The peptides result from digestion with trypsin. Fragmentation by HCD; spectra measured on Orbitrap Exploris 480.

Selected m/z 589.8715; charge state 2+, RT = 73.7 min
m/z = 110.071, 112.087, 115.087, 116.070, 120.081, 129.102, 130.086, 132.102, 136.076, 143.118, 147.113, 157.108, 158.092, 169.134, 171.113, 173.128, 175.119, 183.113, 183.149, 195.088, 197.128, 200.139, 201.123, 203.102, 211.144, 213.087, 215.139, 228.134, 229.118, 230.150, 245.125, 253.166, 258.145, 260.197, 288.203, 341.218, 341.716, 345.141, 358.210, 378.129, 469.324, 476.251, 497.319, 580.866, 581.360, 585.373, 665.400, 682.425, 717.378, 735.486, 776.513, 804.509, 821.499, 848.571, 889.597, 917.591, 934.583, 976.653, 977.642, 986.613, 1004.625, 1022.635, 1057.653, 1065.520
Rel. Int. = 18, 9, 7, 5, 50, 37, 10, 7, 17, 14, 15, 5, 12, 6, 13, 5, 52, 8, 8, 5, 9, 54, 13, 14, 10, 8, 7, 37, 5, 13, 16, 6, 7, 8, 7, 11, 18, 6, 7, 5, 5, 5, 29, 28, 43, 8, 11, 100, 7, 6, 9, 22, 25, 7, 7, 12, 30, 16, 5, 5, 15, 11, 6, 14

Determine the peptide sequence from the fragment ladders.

Precursor m/z 589.8715, charge 2+, neutral mass 1177.728 Da.

Starting from water plus a proton (19.018), the y series reads from the C-terminus:
y1 175.119: +156.101 = R
y 585.373: +410.254 = an open gap
y 682.425: +97.052 = P
The last y ion falls 496.31 short of MH+, which corresponds to an open gap

b-ion series, N-terminus onward, starting at 1.007 (a proton):
b2 228.134: +227.127 = a gap that fits A + R, or L/I + N, or Q + V (order open)
b3 341.218: +113.084 = L/I
b4 497.319: +156.101 = R
b 804.509: +307.190 = an open gap
b 917.591: +113.082 = L/I
b 1004.625: +87.034 = S
Last b ion to MH+ minus water: 156.10 = R

Across the two ladders, b 804.509 to the complement of y 585.373: 210.14 = a gap that fits L/I + P (order open)

So far the sequence reads <gap 227.127>LRP<gap 210.14>LSR, with masses in place of the unread parts. Leu and Ile weigh the same, so both are written L.

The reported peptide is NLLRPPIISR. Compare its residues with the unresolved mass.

227.127 = NL (calculated 227.127)
210.14 = PI (calculated 210.137)
Whole peptide: calculated 1177.730 Da, measured 1177.728.

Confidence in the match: 0.99
Marked peaks: 112.09 immonium R-NH3, 157.11 y1-H2O, 158.09 y1-NH3, 173.13 internal IS-CO, 175.12 y1, 183.11 internal IS-H2O, 183.15 internal PI-CO, 200.14 a2, 201.12 internal IS, 211.14 internal PI, 228.13 b2, 245.13 y2-NH3, 341.22 b3, 341.72 y6^2, 358.21 y3-NH3, 469.32 a4, 497.32 b4, 580.87 precursor-H2O^2, 581.36 precursor-NH3^2, 585.37 y5, 665.40 y6-NH3, 682.43 y6, 776.51 a7, 804.51 b7, 821.50 y7-NH3, 889.60 a8, 917.59 b8, 934.58 y8-NH3, 986.61 b9-H2O, 1004.63 b9